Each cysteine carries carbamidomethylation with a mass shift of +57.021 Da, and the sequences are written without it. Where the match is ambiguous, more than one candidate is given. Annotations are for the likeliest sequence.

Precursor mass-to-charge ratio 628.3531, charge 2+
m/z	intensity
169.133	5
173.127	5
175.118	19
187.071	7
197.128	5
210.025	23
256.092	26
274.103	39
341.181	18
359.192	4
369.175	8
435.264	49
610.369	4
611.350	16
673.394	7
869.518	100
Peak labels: int(PV-CO) 169.133; y1 175.118; b2 187.071; int(PV) 197.128; b3-H2O 256.092; b3 274.103; b4-H2O 369.175; y8++ 435.264; y6 673.394; y8 869.518
Proposed peptide: ADSIPVEIAGKR [90%]
Mods: none
Precursor error: -1.2 ppm
Share of listed intensity explained: 79%
Backbone bonds with an ion: 5 of 11
Protein's organism: Pseudomonas putida

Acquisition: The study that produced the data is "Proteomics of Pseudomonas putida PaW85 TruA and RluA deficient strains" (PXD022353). The sample is from Pseudomonas putida KT2440. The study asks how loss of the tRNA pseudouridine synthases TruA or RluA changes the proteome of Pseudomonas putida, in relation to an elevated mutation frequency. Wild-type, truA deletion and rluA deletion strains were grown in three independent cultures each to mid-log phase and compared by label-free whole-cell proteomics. The sample: strain: PaW85 (KT2440 isogenic); material: whole cells; genotype: wild type; medium: M9 glucose + casamino acids; time: mid-log phase. The protease used was trypsin. MS/MS acquired on LTQ Orbitrap XL.